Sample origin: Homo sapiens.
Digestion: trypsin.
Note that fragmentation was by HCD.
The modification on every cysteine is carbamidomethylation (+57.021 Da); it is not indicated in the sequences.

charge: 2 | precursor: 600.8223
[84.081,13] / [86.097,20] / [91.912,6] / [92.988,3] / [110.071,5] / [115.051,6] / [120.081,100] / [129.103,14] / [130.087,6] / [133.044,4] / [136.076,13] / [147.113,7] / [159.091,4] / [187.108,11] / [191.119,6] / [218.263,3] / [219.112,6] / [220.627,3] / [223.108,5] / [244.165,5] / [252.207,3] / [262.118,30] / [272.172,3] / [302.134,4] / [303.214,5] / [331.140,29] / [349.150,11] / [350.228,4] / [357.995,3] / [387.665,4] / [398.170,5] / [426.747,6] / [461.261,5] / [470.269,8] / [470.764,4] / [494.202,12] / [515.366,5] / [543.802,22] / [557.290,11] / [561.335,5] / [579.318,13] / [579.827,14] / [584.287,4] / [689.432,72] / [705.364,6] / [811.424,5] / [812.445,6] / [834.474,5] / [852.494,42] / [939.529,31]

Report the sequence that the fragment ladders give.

The precursor, m/z 600.8223 with charge state 2+, has neutral mass 1199.630 Da.

y ions read from the C-terminal end; the starting point is water plus a proton (19.018):
y1 147.113: +128.095 = K
y2 303.214: +156.101 = R
y4 515.366: +212.152 = a gap, perhaps L/I + V
y6 689.432: +174.066 = maybe S + S
y7 852.494: +163.062 = Y
y8 939.529: +87.035 = S
From the last y ion to the whole peptide (MH+): 261.11 = a gap, perhaps F + N

From the N-terminus, the b series, with one proton (1.007) as its origin:
b ion 115.051: +114.044 = maybe N, or G + G
b ion 262.118: +147.067 = F
b ion 349.150: +87.032 = S

Together the steps give <114.044>FSY<174.066><212.152>RK, with each open stretch written as its mass.

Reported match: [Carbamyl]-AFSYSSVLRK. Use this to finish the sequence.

114.044: [Carbamyl]-A, 114.043 by calculation
174.066: SS, 174.064 by calculation
212.152: VL, 212.152 by calculation
The peptide's calculated mass is 1199.630 Da.

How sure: almost certain, 99%
Peak assignments:
ion	m/z
imm(F)	120.081
y6	689.432
y7	852.494
y8	939.529
b2	262.118
b3-H2O	331.140
y9++	543.802
imm(L/I)	86.097
y1-H2O	129.103
imm(Y)	136.076
imm(K-NH3)	84.081
b4-H2O	494.202
int(SV)	187.108
b3	349.150
y8++	470.269
y1	147.113
b1	115.051
y7++	426.747
y1-NH3	130.087
int(FSY)	398.170
y2	303.214
y7-H2O	834.474
y4	515.366
y8-H2O++	461.261